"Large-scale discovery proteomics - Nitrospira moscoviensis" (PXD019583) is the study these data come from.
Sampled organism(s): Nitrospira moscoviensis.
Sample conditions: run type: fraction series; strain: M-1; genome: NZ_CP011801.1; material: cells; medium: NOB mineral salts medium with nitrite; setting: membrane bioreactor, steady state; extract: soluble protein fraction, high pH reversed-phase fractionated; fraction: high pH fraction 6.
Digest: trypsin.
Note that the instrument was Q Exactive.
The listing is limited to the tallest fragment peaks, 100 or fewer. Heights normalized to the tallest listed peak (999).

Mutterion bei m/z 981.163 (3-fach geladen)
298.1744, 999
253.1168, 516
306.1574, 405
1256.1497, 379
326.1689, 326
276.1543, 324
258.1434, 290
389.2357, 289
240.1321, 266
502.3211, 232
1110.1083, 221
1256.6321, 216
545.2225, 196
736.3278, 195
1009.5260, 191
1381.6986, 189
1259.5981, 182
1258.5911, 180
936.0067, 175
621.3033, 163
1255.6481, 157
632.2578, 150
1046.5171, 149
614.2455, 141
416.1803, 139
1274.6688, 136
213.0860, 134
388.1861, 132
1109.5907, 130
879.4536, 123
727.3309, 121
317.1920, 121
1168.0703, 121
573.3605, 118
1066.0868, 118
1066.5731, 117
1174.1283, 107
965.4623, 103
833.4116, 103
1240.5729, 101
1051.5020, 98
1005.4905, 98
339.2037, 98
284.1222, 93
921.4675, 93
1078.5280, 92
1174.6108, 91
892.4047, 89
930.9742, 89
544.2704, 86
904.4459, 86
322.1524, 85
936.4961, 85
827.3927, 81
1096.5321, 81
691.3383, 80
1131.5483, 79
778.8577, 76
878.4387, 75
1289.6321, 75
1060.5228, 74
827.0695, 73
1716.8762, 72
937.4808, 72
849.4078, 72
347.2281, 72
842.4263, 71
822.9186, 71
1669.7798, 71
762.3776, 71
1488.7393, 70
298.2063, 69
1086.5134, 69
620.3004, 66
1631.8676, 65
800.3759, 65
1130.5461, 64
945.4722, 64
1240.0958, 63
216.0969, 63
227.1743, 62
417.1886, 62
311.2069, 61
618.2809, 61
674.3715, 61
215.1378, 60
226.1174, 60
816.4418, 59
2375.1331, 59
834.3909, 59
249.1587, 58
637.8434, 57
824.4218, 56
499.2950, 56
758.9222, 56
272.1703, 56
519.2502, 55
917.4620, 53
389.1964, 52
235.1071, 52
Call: [Acetyl]-M[Oxidation]ELYESLFIIRPSVSDEETAALIEK [high, 99%]
Molecular formula: C131H209N29O45S
Monoisotopic mass: 2940.4678 Da
Explained intensity: 22%
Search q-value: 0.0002
Protein match: Small ribosomal subunit protein bS6 (rpsF, A0A0K2G8Z5)
Residues: 1-25
Organism: Nitrospira moscoviensis
Precursor neutral mass: 2940.467 Da
Stretches of unproven order: M1-L3, P12-A20, E24-K25
Ion assignments: {"y2-H2O": 258.1434, "y2": 276.1543, "y3": 389.2357, "y4": 502.3211, "y5": 573.3605, "y15^2+": 822.9186, "y16^2+": 879.4536, "y17^2+": 936.0067, "y18^2+": 1009.5260, "y19^2+": 1066.0868, "y20^2+": 1109.5907, "y21^2+": 1174.1283, "y22^2+": 1255.6481, "y22^2+ iso1": 1256.1497, "y14": 1488.7393}